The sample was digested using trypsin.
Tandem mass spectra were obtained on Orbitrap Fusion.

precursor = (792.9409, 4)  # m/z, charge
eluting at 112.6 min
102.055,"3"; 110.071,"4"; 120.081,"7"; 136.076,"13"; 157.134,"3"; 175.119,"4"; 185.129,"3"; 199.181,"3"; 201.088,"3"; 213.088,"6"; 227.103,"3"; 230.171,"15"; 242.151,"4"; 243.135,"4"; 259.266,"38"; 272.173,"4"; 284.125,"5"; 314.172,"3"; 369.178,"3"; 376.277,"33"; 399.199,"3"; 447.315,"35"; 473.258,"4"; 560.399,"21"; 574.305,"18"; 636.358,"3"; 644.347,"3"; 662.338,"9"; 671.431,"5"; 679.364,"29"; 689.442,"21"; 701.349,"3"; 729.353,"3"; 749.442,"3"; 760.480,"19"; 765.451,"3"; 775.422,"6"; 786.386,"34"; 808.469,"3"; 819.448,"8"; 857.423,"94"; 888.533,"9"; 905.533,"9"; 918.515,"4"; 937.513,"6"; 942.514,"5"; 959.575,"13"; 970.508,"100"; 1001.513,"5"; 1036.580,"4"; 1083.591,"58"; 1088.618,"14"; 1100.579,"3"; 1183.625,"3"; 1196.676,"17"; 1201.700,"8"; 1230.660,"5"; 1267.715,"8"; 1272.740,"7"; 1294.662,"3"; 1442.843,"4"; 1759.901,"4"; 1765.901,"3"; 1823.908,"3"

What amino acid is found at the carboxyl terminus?
Lysine (K)

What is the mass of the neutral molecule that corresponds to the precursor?
First m/z − 1.00728, then × 4: 3167.734 Da.

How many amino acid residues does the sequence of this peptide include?
The peptide is 27 residues long.

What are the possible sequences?
- (tmt)-NETPDALLIASGSEVGLAIEAQAELAK(tmt) (confidence 99%)

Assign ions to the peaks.
102.055 [imm. E] | 157.134 [int AL-CO] | 185.129 [int AL] | 201.088 [int EA] | 213.088 [int PD] | 230.171 [intact tag] | 242.151 [int GLA] | 243.135 [int IE] | 284.125 [int PDA] | 314.172 [int AIE] | 376.277 [y1] | 447.315 [y2] | 473.258 [b2] | 560.399 [y3] | 574.305 [b3] | 671.431 [y4-H2O] | 689.442 [y4] | 760.480 [y5] | 786.386 [b5] | 857.423 [b6] | 888.533 [y6] | 942.514 [y17-H2O^2] | 959.575 [y7] | 970.508 [b7] | 1083.591 [b8] | 1088.618 [y8] | 1196.676 [b9] | 1201.700 [y9] | 1267.715 [b10] | 1272.740 [y10] | 1442.843 [y12]

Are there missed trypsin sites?
No missed cleavages.

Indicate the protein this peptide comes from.
Transketolase (tkt, P45694), residues 549 to 575.

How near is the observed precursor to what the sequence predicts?
The calculated m/z comes out at 792.9406, for an error of +0.4 ppm.